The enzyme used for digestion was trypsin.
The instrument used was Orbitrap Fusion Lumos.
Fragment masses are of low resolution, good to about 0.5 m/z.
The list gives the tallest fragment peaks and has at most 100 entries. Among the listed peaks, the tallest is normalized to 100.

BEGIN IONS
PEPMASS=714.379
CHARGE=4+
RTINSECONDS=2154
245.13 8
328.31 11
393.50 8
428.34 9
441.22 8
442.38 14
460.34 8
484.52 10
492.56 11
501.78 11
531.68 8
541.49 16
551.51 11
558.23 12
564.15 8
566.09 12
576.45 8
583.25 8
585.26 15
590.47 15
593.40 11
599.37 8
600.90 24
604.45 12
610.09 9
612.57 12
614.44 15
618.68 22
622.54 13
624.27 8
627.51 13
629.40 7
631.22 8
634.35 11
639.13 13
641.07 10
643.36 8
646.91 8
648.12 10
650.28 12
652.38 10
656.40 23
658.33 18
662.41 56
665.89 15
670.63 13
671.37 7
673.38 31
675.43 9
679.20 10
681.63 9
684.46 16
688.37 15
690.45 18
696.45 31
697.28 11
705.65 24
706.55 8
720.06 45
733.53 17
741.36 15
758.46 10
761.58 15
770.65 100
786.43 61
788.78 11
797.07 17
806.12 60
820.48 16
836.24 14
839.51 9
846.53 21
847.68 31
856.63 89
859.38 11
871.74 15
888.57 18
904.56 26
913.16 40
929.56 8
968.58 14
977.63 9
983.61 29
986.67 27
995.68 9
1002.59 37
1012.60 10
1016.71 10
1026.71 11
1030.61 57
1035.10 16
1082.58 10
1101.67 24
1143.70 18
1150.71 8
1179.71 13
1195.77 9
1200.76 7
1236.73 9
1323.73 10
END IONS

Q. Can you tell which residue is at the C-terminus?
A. Arginine [R].

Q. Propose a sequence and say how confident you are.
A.
  KETTVNLPFITATDSGPVHLEQSITR	0.99

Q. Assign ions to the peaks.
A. 604.45 -> y5 | 733.53 -> y6 | 846.53 -> y7 | 983.61 -> y8 | 1082.58 -> y9 | 1179.71 -> y10 | 1236.73 -> y11 | 1323.73 -> y12 | 662.41 -> y12^2 | 720.06 -> y13^2 | 770.65 -> y14^2 | 806.12 -> y15^2 | 856.63 -> y16^2 | 913.16 -> y17^2 | 986.67 -> y18^2 | 1035.10 -> y19^2 | 460.34 -> b4 | 673.38 -> b6 | 786.43 -> b7 | 1030.61 -> b9 | 1143.70 -> b10 | 847.68 -> y16-H2O^2 | 656.40 -> b6-NH3 | 1012.60 -> b9-H2O | 1002.59 -> a9 | 658.33 -> y18^3 or b12^2